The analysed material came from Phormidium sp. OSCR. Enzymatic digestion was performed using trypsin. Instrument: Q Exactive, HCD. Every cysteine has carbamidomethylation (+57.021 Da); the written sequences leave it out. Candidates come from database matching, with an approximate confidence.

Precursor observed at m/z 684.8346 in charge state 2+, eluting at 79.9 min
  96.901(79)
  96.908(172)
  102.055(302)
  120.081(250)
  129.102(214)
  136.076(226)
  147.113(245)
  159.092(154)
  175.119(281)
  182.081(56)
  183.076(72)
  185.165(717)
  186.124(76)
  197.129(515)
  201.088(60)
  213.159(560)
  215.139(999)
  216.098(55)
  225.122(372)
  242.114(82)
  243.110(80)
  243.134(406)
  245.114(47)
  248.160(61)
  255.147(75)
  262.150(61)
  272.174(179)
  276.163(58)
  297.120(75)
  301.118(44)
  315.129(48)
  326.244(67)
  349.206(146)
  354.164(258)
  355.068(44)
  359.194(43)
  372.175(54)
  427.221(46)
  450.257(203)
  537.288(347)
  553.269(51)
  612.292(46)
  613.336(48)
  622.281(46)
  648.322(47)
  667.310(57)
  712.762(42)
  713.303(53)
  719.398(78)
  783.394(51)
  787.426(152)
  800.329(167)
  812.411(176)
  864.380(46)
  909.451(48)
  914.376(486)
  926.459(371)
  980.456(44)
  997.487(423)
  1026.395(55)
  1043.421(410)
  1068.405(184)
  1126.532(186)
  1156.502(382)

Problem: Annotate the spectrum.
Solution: 147.113 [y1 +K]; 248.160 [y2 +T]; 349.206 [y3 +T]; 450.257 [y4 +T]; 537.288 [y5 +S]; 812.411 [y7 +QF]; 926.459 [y8 +N]; 997.487 [y9 +A]; 1126.532 [y10 +E]; 243.134 [b2 +EL]; 372.175 [b3 +E]; 129.102 [y1-H2O]; 980.456 [y9-NH3]; 225.122 [b2-H2O]; 354.164 [b3-H2O]; 667.310 [b6-H2O]; 102.055 [a1]; 215.139 [a2]; 183.076 [EA-H2O internal]; 201.088 [EA internal]; 243.110 [NQ internal]; 297.120 [EAN-H2O internal]; 315.129 [EAN internal]; 120.081 [Imm-F]

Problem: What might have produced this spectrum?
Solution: ELEANQFSTTTK
Estimated confidence: high, 99%
Other contenders: none in contention

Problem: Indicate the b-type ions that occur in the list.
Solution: b2 and b3.

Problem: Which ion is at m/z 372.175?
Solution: That's b3 at m/z 372.175, in other words the first 3 residues (ELE), charge 1+.